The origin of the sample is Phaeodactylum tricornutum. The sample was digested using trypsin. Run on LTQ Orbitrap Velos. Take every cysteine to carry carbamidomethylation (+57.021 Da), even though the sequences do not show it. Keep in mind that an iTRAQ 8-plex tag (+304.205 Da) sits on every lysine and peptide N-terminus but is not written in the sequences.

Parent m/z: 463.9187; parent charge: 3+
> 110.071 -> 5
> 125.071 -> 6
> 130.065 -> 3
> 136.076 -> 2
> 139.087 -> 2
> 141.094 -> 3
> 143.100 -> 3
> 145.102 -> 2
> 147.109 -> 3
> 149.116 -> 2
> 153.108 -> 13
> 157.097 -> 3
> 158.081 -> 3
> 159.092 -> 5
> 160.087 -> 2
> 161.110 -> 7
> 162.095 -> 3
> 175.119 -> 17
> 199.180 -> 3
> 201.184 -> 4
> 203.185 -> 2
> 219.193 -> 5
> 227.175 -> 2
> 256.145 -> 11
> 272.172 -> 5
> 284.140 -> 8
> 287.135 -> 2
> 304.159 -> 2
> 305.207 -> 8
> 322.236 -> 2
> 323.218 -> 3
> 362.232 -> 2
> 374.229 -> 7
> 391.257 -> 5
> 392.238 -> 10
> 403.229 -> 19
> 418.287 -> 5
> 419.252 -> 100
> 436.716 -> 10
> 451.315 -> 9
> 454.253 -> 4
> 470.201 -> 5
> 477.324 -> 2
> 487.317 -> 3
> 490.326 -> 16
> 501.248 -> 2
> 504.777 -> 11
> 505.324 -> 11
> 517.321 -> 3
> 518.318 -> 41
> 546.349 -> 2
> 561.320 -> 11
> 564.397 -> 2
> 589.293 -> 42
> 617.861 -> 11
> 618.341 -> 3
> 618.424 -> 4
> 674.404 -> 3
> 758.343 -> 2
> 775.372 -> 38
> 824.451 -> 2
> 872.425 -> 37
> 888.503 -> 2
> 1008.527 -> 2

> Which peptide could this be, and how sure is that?
#1 NVPWADVER (high)

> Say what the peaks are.
- 419.252: b1
- 589.293: y5
- 518.318: b2
- 775.372: y6
- 872.425: y7
- 403.229: y3
- 175.119: y1
- 490.326: a2
- 256.145: PW-CO internal
- 436.716: y7(2+)
- 284.140: PW internal
- 159.092: imm. W
- 391.257: a1
- 470.201: PWAD internal
- 304.159: y2
- 287.135: y2-NH3
- 758.343: y6-NH3

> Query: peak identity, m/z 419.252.
m/z 419.252 is assigned as b1, that is, the first residue (N), charge 1+.

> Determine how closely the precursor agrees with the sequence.
Referenced to the computed m/z of 463.9191, the error is -0.9 ppm.